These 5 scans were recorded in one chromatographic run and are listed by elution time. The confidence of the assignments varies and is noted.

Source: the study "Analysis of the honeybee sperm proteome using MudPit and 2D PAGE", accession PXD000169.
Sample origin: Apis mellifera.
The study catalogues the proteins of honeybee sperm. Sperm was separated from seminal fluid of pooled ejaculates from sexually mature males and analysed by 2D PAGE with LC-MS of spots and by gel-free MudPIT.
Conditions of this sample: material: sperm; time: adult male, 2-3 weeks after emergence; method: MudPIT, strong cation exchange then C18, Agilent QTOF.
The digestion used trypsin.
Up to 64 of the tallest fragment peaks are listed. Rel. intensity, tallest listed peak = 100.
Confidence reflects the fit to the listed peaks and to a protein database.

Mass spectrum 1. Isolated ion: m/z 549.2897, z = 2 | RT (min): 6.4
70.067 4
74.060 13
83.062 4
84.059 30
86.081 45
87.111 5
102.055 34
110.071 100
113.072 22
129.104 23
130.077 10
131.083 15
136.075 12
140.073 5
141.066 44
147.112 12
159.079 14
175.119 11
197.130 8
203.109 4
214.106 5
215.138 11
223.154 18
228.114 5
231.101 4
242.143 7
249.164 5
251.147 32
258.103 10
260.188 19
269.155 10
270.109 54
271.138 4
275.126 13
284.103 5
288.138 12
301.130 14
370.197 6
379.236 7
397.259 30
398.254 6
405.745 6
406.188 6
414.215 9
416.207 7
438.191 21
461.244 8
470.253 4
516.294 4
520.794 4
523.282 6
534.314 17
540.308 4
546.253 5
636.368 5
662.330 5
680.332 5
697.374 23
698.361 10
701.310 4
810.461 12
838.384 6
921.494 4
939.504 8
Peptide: GTEIYHHLK (firm)
Peak assignments:
70.067 4 unassigned
74.060 13 Imm-T
83.062 4 unassigned
84.059 30 unassigned
86.081 45 unassigned
87.111 5 unassigned
102.055 34 Imm-E
110.071 100 Imm-H
113.072 22 unassigned
129.104 23 y1-H2O
130.077 10 unassigned
131.083 15 a2
136.075 12 Imm-Y
140.073 5 unassigned
141.066 44 b2-H2O
147.112 12 y1
159.079 14 b2
175.119 11 unassigned
197.130 8 unassigned
203.109 4 unassigned
214.106 5 unassigned
215.138 11 unassigned
223.154 18 HL-CO internal
228.114 5 unassigned
231.101 4 TE internal
242.143 7 unassigned
249.164 5 unassigned
251.147 32 HL internal
258.103 10 unassigned
260.188 19 y2
269.155 10 unassigned
270.109 54 b3-H2O
271.138 4 unassigned
275.126 13 HH internal
284.103 5 unassigned
288.138 12 unassigned
301.130 14 YH internal
370.197 6 unassigned
379.236 7 unassigned
397.259 30 y3
398.254 6 unassigned
405.745 6 y6++
406.188 6 unassigned
414.215 9 IYH internal
416.207 7 unassigned
438.191 21 YHH internal
461.244 8 y7-H2O++
470.253 4 y7++
516.294 4 unassigned
520.794 4 y8++
523.282 6 unassigned
534.314 17 y4
540.308 4 unassigned
546.253 5 b5-H2O
636.368 5 unassigned
662.330 5 unassigned
680.332 5 y5-NH3
697.374 23 y5
698.361 10 unassigned
701.310 4 b6
810.461 12 y6
838.384 6 b7
921.494 4 y7-H2O
939.504 8 y7

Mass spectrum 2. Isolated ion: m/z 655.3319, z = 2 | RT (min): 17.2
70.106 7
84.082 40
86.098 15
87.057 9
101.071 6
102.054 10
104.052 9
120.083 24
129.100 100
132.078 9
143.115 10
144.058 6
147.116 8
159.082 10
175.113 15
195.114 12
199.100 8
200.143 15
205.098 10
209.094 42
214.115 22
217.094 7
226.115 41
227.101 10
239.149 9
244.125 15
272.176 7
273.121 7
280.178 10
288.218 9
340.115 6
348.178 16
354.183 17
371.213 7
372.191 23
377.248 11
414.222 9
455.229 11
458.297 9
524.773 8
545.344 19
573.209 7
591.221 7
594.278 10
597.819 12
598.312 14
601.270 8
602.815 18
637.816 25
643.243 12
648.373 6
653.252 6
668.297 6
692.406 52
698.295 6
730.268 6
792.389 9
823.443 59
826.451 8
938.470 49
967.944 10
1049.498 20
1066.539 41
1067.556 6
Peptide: DKQDMFSLGIR (firm)
Peak assignments:
70.106 7 unassigned
84.082 40 Imm-K-NH3
86.098 15 Imm-L/I
87.057 9 unassigned
101.071 6 Imm-Q
102.054 10 unassigned
104.052 9 Imm-M
120.083 24 Imm-F
129.100 100 unassigned
132.078 9 unassigned
143.115 10 unassigned
144.058 6 unassigned
147.116 8 unassigned
159.082 10 unassigned
175.113 15 y1
195.114 12 unassigned
199.100 8 unassigned
200.143 15 unassigned
205.098 10 unassigned
209.094 42 unassigned
214.115 22 unassigned
217.094 7 unassigned
226.115 41 b2-H2O
227.101 10 b2-NH3
239.149 9 unassigned
244.125 15 b2
272.176 7 unassigned
273.121 7 unassigned
280.178 10 unassigned
288.218 9 unassigned
340.115 6 unassigned
348.178 16 unassigned
354.183 17 b3-H2O
371.213 7 unassigned
372.191 23 b3
377.248 11 unassigned
414.222 9 unassigned
455.229 11 unassigned
458.297 9 y4
524.773 8 y9-H2O++
545.344 19 y5
573.209 7 unassigned
591.221 7 unassigned
594.278 10 unassigned
597.819 12 y10++
598.312 14 y10++ isotope
601.270 8 unassigned
602.815 18 unassigned
637.816 25 unassigned
643.243 12 unassigned
648.373 6 unassigned
653.252 6 unassigned
668.297 6 unassigned
692.406 52 y6
698.295 6 unassigned
730.268 6 unassigned
792.389 9 unassigned
823.443 59 y7
826.451 8 unassigned
938.470 49 y8
967.944 10 unassigned
1049.498 20 y9-NH3
1066.539 41 y9
1067.556 6 y9 isotope

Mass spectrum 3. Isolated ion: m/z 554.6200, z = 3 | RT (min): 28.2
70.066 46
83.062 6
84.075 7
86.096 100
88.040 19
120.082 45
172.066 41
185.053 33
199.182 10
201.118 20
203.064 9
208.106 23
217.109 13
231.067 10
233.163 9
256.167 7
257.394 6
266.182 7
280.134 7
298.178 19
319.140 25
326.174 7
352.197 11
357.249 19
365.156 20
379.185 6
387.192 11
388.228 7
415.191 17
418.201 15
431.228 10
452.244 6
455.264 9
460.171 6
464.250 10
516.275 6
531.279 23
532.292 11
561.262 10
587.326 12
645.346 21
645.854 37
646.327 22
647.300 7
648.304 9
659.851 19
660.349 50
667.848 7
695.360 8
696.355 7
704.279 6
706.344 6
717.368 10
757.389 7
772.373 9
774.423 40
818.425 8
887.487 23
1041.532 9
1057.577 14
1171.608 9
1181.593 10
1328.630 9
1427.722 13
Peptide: DDLFNGIIKDLNER (firm)
Peak assignments:
70.066 46 unassigned
83.062 6 unassigned
84.075 7 unassigned
86.096 100 Imm-L/I
88.040 19 a1
120.082 45 Imm-F
172.066 41 unassigned
185.053 33 unassigned
199.182 10 unassigned
201.118 20 unassigned
203.064 9 a2
208.106 23 unassigned
217.109 13 unassigned
231.067 10 b2
233.163 9 unassigned
256.167 7 unassigned
257.394 6 unassigned
266.182 7 unassigned
280.134 7 unassigned
298.178 19 unassigned
319.140 25 FNG internal
326.174 7 unassigned
352.197 11 unassigned
357.249 19 unassigned
365.156 20 unassigned
379.185 6 y6-NH3++
387.192 11 unassigned
388.228 7 unassigned
415.191 17 unassigned
418.201 15 y3
431.228 10 unassigned
452.244 6 unassigned
455.264 9 unassigned
460.171 6 unassigned
464.250 10 unassigned
516.275 6 y13+++
531.279 23 y4
532.292 11 y4 isotope
561.262 10 unassigned
587.326 12 unassigned
645.346 21 unassigned
645.854 37 unassigned
646.327 22 y5
647.300 7 unassigned
648.304 9 unassigned
659.851 19 y11++
660.349 50 unassigned
667.848 7 unassigned
695.360 8 unassigned
696.355 7 unassigned
704.279 6 unassigned
706.344 6 unassigned
717.368 10 unassigned
757.389 7 y6-NH3
772.373 9 unassigned
774.423 40 y6
818.425 8 unassigned
887.487 23 y7
1041.532 9 unassigned
1057.577 14 y9
1171.608 9 y10
1181.593 10 unassigned
1328.630 9 unassigned
1427.722 13 unassigned

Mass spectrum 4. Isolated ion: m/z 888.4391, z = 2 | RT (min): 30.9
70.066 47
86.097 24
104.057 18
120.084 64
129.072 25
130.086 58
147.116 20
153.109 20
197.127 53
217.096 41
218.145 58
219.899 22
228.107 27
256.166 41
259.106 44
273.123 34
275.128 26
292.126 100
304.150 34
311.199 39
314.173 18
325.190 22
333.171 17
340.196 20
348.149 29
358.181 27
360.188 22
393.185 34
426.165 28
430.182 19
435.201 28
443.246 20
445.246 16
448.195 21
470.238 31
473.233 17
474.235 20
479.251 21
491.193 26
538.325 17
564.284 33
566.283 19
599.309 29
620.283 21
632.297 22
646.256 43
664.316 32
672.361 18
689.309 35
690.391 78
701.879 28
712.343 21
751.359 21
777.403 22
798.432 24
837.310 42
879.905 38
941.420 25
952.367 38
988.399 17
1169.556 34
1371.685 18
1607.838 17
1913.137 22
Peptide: SGFLTTFNSMPFDIAK (good)
Peak assignments:
70.066 47 Imm-P
86.097 24 Imm-L/I
104.057 18 unassigned
120.084 64 Imm-F
129.072 25 unassigned
130.086 58 y1-NH3
147.116 20 y1
153.109 20 unassigned
197.127 53 unassigned
217.096 41 unassigned
218.145 58 y2
219.899 22 unassigned
228.107 27 unassigned
256.166 41 unassigned
259.106 44 unassigned
273.123 34 unassigned
275.128 26 unassigned
292.126 100 b3
304.150 34 unassigned
311.199 39 unassigned
314.173 18 unassigned
325.190 22 unassigned
333.171 17 unassigned
340.196 20 unassigned
348.149 29 unassigned
358.181 27 unassigned
360.188 22 unassigned
393.185 34 unassigned
426.165 28 unassigned
430.182 19 NSMP internal
435.201 28 unassigned
443.246 20 unassigned
445.246 16 unassigned
448.195 21 unassigned
470.238 31 unassigned
473.233 17 PFDI internal
474.235 20 unassigned
479.251 21 unassigned
491.193 26 MPFD internal
538.325 17 unassigned
564.284 33 unassigned
566.283 19 unassigned
599.309 29 unassigned
620.283 21 unassigned
632.297 22 unassigned
646.256 43 unassigned
664.316 32 unassigned
672.361 18 y6-H2O
689.309 35 unassigned
690.391 78 y6
701.879 28 unassigned
712.343 21 unassigned
751.359 21 unassigned
777.403 22 unassigned
798.432 24 unassigned
837.310 42 unassigned
879.905 38 precursor-NH3++
941.420 25 unassigned
952.367 38 unassigned
988.399 17 unassigned
1169.556 34 y10
1371.685 18 y12
1607.838 17 unassigned
1913.137 22 unassigned

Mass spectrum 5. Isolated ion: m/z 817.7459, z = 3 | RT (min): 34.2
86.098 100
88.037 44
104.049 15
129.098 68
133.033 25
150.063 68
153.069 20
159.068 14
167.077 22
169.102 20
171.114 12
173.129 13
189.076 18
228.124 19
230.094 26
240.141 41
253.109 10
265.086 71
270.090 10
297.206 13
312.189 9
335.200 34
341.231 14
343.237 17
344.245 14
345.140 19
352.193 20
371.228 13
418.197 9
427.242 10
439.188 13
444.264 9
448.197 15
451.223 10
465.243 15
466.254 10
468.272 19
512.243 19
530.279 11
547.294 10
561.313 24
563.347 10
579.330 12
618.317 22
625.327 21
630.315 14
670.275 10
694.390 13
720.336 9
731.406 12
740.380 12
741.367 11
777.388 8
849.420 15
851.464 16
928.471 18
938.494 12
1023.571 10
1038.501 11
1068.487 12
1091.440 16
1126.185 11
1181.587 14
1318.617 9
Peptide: ISGLGTNPLSLGMGASGGDKFLLDM (tentative)
Peak assignments:
86.098 100 Imm-L/I
88.037 44 Imm-D
104.049 15 unassigned
129.098 68 unassigned
133.033 25 unassigned
150.063 68 y1
153.069 20 unassigned
159.068 14 unassigned
167.077 22 unassigned
169.102 20 unassigned
171.114 12 unassigned
173.129 13 a2
189.076 18 unassigned
228.124 19 unassigned
230.094 26 unassigned
240.141 41 b3-H2O
253.109 10 unassigned
265.086 71 y2
270.090 10 unassigned
297.206 13 unassigned
312.189 9 unassigned
335.200 34 unassigned
341.231 14 unassigned
343.237 17 a4
344.245 14 unassigned
345.140 19 unassigned
352.193 20 unassigned
371.228 13 b4
418.197 9 unassigned
427.242 10 unassigned
439.188 13 unassigned
444.264 9 unassigned
448.197 15 unassigned
451.223 10 unassigned
465.243 15 unassigned
466.254 10 unassigned
468.272 19 unassigned
512.243 19 unassigned
530.279 11 unassigned
547.294 10 unassigned
561.313 24 unassigned
563.347 10 unassigned
579.330 12 unassigned
618.317 22 unassigned
625.327 21 b7-H2O
630.315 14 unassigned
670.275 10 unassigned
694.390 13 unassigned
720.336 9 unassigned
731.406 12 unassigned
740.380 12 b8
741.367 11 unassigned
777.388 8 unassigned
849.420 15 unassigned
851.464 16 unassigned
928.471 18 unassigned
938.494 12 y8
1023.571 10 unassigned
1038.501 11 unassigned
1068.487 12 unassigned
1091.440 16 unassigned
1126.185 11 unassigned
1181.587 14 unassigned
1318.617 9 unassigned